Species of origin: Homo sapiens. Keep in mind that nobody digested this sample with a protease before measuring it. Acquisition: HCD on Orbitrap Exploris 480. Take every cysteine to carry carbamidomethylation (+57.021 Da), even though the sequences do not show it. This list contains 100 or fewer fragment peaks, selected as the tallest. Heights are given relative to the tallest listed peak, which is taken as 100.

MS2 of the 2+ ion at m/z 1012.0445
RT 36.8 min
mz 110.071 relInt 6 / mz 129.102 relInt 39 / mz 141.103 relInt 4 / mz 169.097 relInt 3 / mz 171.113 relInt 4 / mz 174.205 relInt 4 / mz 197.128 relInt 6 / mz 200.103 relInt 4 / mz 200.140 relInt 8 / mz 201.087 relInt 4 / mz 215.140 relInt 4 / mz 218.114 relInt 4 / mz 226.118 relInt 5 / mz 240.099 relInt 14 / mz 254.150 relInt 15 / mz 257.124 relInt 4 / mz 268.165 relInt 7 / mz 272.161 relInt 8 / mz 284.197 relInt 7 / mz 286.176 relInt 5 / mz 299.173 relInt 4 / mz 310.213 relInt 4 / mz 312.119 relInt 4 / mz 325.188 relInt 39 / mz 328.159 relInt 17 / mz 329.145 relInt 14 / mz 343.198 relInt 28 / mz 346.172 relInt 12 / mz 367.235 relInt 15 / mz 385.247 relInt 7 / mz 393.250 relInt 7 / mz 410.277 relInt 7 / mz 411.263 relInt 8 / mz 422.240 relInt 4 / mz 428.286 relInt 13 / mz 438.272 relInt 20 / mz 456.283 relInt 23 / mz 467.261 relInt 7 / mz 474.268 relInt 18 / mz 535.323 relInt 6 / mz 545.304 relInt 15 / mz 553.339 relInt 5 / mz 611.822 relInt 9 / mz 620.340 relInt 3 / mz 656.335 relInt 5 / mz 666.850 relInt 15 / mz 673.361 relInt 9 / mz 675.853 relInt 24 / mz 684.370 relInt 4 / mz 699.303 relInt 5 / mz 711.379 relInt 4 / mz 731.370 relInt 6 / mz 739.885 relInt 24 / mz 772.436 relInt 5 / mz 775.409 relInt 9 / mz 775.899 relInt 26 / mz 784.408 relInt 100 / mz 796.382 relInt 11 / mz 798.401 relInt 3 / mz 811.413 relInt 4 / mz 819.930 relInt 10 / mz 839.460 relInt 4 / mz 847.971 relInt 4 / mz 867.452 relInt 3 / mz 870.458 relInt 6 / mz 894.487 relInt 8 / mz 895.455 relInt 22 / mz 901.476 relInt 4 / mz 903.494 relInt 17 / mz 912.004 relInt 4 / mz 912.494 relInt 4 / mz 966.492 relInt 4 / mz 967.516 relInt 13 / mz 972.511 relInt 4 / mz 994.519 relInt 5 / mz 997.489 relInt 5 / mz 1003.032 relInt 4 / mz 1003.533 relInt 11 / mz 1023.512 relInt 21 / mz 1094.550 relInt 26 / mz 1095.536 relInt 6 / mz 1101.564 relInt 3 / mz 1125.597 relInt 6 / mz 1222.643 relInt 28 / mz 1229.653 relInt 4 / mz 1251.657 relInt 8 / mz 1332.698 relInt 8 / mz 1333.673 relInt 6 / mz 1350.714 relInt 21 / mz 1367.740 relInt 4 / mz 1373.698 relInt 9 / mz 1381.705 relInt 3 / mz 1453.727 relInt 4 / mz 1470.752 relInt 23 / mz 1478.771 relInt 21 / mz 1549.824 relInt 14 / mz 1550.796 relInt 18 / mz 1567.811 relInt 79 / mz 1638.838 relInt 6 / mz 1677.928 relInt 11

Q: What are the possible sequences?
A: LGLTAPPGSKEAEVQAKQQA (very high, 99%)

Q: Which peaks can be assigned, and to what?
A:
m/z 218.11: y2
m/z 346.17: y3
m/z 474.27: y4
m/z 545.30: y5
m/z 673.36: y6
m/z 772.44: y7
m/z 901.48: y8
m/z 972.51: y9
m/z 1101.56: y10
m/z 1229.65: y11
m/z 1373.70: y13
m/z 1470.75: y14
m/z 1567.81: y15
m/z 784.41: y15²⁺
m/z 1638.84: y16
m/z 819.93: y16²⁺
m/z 870.46: y17²⁺
m/z 171.11: b2
m/z 284.20: b3
m/z 385.25: b4
m/z 456.28: b5
m/z 553.34: b6
m/z 1251.66: b13
m/z 1350.71: b14
m/z 675.85: b14²⁺
m/z 1478.77: b15
m/z 739.89: b15²⁺
m/z 1549.82: b16
m/z 775.41: b16²⁺
m/z 1677.93: b17
m/z 839.46: b17²⁺
m/z 903.49: b18²⁺
m/z 967.52: b19²⁺
m/z 200.10: y2-H2O
m/z 201.09: y2-NH3
m/z 328.16: y3-H2O
m/z 329.15: y3-NH3
m/z 656.34: y6-NH3
m/z 1453.73: y14-NH3
m/z 1550.80: y15-NH3
m/z 775.90: y15-NH3²⁺
m/z 811.41: y16-NH3²⁺
m/z 367.24: b4-H2O
m/z 438.27: b5-H2O
m/z 535.32: b6-H2O
m/z 1332.70: b14-H2O
m/z 1333.67: b14-NH3
m/z 666.85: b14-H2O²⁺
m/z 731.37: b15-NH3²⁺
m/z 894.49: b18-H2O²⁺
m/z 428.29: a5
m/z 1003.03: p-H2O²⁺
m/z 1003.53: p-NH3²⁺
m/z 141.10: internal AP-CO
m/z 169.10: internal AP
m/z 197.13: internal LT-H2O
m/z 200.14: internal AK
m/z 215.14: internal LT
m/z 254.15: internal GLT-H2O
m/z 257.12: internal QQ
m/z 268.17: internal LTA-H2O
m/z 272.16: internal GLT
m/z 286.18: internal LTA
m/z 299.17: internal VQA
m/z 343.20: internal GLTA
m/z 467.26: internal PPGSK

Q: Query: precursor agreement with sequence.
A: Calc. m/z 1012.0446, error -0.1 ppm.

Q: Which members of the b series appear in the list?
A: b2, b3, b4, b5, b6, b13, b14, b15, b16, b17, b18 and b19.

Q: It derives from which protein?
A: Adapter SH3BGRL (SH3BGRL, O75368), residues 95 to 114.